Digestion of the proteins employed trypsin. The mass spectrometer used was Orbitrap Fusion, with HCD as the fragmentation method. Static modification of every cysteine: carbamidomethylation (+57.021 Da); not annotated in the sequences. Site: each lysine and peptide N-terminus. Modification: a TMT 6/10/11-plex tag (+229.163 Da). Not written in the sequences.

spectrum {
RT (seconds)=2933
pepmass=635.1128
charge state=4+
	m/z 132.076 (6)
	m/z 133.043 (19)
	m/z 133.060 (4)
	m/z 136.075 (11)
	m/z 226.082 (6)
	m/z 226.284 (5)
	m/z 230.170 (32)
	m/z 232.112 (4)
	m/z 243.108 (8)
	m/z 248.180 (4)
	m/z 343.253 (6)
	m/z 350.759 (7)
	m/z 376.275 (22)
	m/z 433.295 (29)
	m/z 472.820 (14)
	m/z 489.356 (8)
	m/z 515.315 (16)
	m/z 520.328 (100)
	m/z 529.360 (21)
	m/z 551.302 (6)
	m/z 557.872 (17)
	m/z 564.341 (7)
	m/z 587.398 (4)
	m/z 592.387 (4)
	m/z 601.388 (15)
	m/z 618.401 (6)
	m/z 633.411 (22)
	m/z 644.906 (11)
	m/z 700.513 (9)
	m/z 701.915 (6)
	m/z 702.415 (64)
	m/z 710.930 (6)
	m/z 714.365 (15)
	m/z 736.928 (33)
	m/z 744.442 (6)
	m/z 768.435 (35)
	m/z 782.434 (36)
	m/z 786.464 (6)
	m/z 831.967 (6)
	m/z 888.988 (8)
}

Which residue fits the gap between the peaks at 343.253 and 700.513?
Taking the difference yields 357.260, in agreement with lysine (K) with a TMT 6/10/11-plex tag, residue mass 357.258.

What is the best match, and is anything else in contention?
LKPFLGSSDCVNQISGK
Match confidence: very strong, 99%
Close rivals: none found

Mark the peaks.
133.04 → imm. C(cam)
230.17 → whole tag
243.11 → internal-NQ
343.25 → b1
350.76 → b2^2
376.28 → y1
433.30 → y2
472.82 → b4^2
520.33 → y3
529.36 → b5^2
557.87 → b6^2
592.39 → b7-H2O^2
601.39 → b7^2
633.41 → y4
644.91 → b8^2
700.51 → b2
702.42 → b9^2
744.44 → y5-NH3
782.43 → b10^2
831.97 → b11^2
888.99 → b12^2

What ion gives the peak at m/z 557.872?
The identity of the m/z 557.872 peak is b6^2: the first 6 residues (LKPFLG), charge 2+.